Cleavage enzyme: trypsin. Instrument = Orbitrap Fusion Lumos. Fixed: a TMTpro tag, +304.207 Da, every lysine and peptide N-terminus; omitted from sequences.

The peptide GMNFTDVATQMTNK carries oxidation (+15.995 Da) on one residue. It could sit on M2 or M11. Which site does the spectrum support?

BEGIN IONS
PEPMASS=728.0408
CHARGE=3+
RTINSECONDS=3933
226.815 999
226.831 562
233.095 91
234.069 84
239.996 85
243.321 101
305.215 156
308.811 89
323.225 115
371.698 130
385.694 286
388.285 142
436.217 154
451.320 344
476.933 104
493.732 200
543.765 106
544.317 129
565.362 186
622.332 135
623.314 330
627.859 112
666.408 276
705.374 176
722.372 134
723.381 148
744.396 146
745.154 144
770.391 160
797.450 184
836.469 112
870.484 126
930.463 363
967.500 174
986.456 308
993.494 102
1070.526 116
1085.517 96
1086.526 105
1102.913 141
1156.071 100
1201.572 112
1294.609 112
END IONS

The modified site is M2, giving GM[Oxidation]NFTDVATQMTNK. Compatible with b3 at 623.314, y4 at 797.450 and b6 at 986.456: M2. Not compatible: M11.

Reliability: 0.99
Marked peaks: y1 (451.320) | y2 (565.362) | y3 (666.408) | y4 (797.450) | b3 (623.314) | b6 (986.456) | b7 (1085.517) | parent-NH3^3+ (722.372) | tag ion (305.215) | b7 13C (1086.526)